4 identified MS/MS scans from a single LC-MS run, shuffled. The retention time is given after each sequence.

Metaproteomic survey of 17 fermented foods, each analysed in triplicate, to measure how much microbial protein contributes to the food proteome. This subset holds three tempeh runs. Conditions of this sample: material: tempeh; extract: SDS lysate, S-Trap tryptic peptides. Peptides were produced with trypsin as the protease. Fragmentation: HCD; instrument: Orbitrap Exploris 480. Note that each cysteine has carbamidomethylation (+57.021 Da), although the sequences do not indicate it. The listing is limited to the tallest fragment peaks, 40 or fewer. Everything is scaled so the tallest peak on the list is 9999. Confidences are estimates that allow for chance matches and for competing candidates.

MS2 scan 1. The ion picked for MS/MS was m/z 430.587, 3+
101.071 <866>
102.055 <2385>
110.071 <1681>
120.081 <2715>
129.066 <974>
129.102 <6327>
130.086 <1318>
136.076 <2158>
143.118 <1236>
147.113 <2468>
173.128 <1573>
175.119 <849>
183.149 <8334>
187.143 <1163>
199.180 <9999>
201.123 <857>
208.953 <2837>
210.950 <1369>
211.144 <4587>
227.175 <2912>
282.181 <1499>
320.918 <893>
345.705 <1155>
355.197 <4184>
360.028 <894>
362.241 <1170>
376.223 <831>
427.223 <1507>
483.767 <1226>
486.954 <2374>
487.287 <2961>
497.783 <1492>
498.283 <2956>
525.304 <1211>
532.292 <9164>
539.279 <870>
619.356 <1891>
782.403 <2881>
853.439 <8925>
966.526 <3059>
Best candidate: ILPLAGAEYSKK (prob. 99%)
Assigned peaks:
101.071 int. AG-28
102.055 immonium E
129.066 int. AG
129.102 y_1-18
130.086 y_1-17
136.076 immonium Y
147.113 y_1
183.149 int. LP-28
199.180 a_2
211.144 int. LP
227.175 b_2
282.181 int. PLA
355.197 y_10(3+)
362.241 y_3
427.223 y_8(2+)
483.767 y_9(2+)
525.304 y_4
532.292 y_10(2+)
539.279 int. PLAGAE
782.403 y_7
853.439 y_8
966.526 y_9
Recorded at 50.5 min

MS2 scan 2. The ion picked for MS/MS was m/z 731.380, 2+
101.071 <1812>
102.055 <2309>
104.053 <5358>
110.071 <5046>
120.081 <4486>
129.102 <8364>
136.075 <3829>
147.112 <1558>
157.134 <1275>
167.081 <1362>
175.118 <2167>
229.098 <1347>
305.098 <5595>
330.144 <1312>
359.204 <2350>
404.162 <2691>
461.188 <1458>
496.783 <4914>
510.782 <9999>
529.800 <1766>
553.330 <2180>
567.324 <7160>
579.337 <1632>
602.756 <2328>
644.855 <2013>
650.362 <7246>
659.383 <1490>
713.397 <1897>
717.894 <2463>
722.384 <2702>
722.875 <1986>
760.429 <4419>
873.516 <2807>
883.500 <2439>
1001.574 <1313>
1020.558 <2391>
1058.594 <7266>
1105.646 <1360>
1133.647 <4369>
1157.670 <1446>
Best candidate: (+42.01)-MMVGQLTATKPSR (prob. 99%)
Assigned peaks:
101.071 immonium Q
104.053 immonium M
175.118 y_1
305.098 b_2
359.204 y_3
404.162 b_3
461.188 b_4
529.800 y_10(2+)
579.337 y_11(2+)
644.855 y_12(2+)
659.383 y_6
760.429 y_7
873.516 y_8
1001.574 y_9
1058.594 y_10
1157.670 y_11
Recorded at 70.8 min

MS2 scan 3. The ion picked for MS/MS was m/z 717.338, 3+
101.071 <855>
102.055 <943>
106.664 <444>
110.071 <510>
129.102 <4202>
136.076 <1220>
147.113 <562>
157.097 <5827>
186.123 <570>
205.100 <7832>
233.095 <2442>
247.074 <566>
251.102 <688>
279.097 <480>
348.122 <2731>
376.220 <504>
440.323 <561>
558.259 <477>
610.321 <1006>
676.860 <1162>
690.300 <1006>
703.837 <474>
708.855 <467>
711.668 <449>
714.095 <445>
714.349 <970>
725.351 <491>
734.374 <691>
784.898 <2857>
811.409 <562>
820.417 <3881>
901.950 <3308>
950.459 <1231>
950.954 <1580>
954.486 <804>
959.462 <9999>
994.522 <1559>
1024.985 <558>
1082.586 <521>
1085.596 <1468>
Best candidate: TMDYATDAAQKTKDYATQK (prob. 99%)
Assigned peaks:
101.071 immonium Q
129.102 y_1-18
136.076 immonium Y
147.113 y_1
205.100 a_2
233.095 b_2
247.074 int. MD
251.102 int. DY-28
279.097 int. DY
348.122 b_3
376.220 y_3
610.321 y_5
676.860 y_12(2+)
711.668 precursor-17(3+)
725.351 y_6
734.374 y_13(2+)
784.898 y_14(2+)
811.409 y_15-18(2+)
820.417 y_15(2+)
901.950 y_16(2+)
950.459 y_17-18(2+)
950.954 y_17-17(2+)
954.486 y_8
959.462 y_17(2+)
1024.985 y_18(2+)
1082.586 y_9
Recorded at 47.3 min

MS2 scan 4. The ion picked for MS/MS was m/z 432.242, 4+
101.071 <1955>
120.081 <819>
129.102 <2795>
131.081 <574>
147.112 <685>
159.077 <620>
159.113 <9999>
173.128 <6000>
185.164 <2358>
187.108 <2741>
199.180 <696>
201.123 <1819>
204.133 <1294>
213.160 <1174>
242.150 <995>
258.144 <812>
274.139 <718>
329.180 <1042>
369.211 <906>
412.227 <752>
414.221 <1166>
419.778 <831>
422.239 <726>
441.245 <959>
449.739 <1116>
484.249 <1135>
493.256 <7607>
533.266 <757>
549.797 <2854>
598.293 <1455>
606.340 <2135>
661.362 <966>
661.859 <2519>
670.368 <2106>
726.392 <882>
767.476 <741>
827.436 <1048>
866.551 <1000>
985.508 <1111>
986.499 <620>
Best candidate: SVSLQLISATKADAHGK (prob. 99%)
Assigned peaks:
101.071 immonium Q
129.102 y_1-18
131.081 int. SA-28
147.112 y_1
159.077 int. SA
159.113 a_2
173.128 int. SL-28
187.108 b_2
201.123 int. SL
204.133 y_2
242.150 int. LQ
274.139 b_3
329.180 int. SLQ
369.211 b_4-18
412.227 y_4
414.221 y_8(2+)
449.739 y_9(2+)
484.249 y_10-18(2+)
493.256 y_10(2+)
549.797 y_11(2+)
598.293 y_6
606.340 y_12(2+)
661.362 y_13-18(2+)
661.859 y_13-17(2+)
670.368 y_13(2+)
726.392 y_7
827.436 y_8
985.508 y_10
Recorded at 51.0 min